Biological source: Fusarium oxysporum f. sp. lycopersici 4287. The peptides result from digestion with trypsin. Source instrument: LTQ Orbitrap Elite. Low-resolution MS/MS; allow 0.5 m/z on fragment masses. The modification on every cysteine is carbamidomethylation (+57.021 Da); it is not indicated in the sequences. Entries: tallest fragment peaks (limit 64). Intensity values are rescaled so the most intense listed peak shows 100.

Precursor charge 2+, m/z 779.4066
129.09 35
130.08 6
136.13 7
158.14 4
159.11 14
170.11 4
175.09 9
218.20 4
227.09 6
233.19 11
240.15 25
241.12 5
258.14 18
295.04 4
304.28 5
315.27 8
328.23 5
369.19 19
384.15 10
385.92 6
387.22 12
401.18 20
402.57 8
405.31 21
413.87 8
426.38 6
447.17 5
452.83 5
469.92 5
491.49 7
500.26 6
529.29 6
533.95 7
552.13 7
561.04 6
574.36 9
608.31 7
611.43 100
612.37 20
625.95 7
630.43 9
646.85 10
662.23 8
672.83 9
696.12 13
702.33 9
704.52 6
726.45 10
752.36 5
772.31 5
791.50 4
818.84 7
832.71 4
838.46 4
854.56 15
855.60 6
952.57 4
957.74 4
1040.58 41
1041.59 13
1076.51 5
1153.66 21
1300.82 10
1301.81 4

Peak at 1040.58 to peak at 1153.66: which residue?
It works out to 113.08, which fits leucine or isoleucine (L/I) (residue mass 113.08).

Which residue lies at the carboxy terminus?
Arginine, written R.

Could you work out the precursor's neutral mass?
1556.799 Da, the result of (m/z minus 1.00728) times 2.

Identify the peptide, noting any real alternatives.
EKFIWQDPLPER
P(correct): 0.99

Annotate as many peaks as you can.
175.09	y1
304.28	y2
401.18	y3
611.43	y5
726.45	y6
854.56	y7
1040.58	y8
1153.66	y9
1300.82	y10
258.14	b2
405.31	b3
704.52	b5
158.14	y1-NH3
240.15	b2-H2O
387.22	b3-H2O
500.26	b4-H2O
159.11	immonium W
612.37	y5 13C
855.60	y7 13C
1041.59	y8 13C
1301.81	y10 13C

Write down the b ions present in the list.
b2, b3 and b5.